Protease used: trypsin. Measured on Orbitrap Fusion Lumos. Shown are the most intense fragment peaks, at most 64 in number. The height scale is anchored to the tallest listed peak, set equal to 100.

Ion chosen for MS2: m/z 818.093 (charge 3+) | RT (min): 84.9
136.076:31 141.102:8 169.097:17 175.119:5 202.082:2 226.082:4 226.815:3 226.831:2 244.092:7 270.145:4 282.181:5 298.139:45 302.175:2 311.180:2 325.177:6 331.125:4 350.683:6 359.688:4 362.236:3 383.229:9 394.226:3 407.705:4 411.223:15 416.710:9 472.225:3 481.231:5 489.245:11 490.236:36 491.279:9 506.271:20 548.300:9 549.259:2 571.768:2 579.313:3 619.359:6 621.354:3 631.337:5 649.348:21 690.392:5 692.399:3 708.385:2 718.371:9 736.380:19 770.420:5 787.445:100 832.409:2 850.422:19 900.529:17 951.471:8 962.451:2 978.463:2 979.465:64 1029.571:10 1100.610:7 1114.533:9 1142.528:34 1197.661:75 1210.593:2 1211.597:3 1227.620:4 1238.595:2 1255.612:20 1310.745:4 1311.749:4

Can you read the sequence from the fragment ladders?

The precursor ion (m/z 818.093, charge 3+) has a neutral mass of 2451.257 Da.

With water plus a proton (19.018) as the starting point, the y ladder from the C-terminus reads:
y1 175.119: +156.101 = R
y? 506.271: +331.152 = a gap (residues unknown)
y? 619.359: +113.088 = L/I
y? 690.392: +71.033 = A
y? 787.445: +97.053 = P
y? 900.529: +113.084 = L/I
y? 1029.571: +129.042 = E
y? 1100.610: +71.039 = A
y? 1197.661: +97.051 = P
y? 1310.745: +113.084 = L/I
Taking the last y ion from MH+ leaves 1141.52 = a gap (residues unknown)

Beginning at a proton (1.007), read the b ions from the N-terminus:
b1 362.236: +361.229 = G with the terminal +304.21
b2 491.279: +129.043 = E
b3 548.300: +57.021 = G
b4 649.348: +101.048 = T
b5 736.380: +87.032 = S
b6 850.422: +114.042 = N
b7 979.465: +129.043 = E
b8 1142.528: +163.063 = Y
b9 1255.612: +113.084 = L/I

Combined: (tmtpro)-GEGTSNEYLPAELPAL[gap 331.152]R. These steps give only the mass of each gap. L = Leu or Ile.

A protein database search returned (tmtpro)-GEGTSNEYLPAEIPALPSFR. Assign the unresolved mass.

331.152: PSF, 331.153 by calculation
The whole peptide comes to 2451.261 Da, against 2451.257 measured.

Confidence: secure
Ions assigned: 136.076 = Y immonium, 141.102 = internal PA-CO, 169.097 = internal PA, 175.119 = y1, 202.082 = internal SN, 226.082 = internal NE-H2O, 244.092 = internal NE, 282.181 = internal LPA, 298.139 = internal PAE, 331.125 = internal SNE, 362.236 = b1, 394.226 = y7++, 411.223 = internal LPAE, 489.245 = y4-NH3, 491.279 = b2, 506.271 = y4, 548.300 = b3, 579.313 = internal PAEIPA, 619.359 = y5, 621.354 = a4, 631.337 = b4-H2O, 649.348 = b4, 690.392 = y6, 708.385 = a5, 718.371 = b5-H2O, 736.380 = b5, 770.420 = y7-NH3, 787.445 = y7, 832.409 = b6-H2O, 850.422 = b6, 900.529 = y8, 951.471 = a7, 979.465 = b7, 1029.571 = y9, 1100.610 = y10, 1114.533 = a8, 1142.528 = b8, 1197.661 = y11, 1227.620 = a9, 1238.595 = b9-NH3, 1255.612 = b9, 1310.745 = y12, 1311.749 = y12 isotope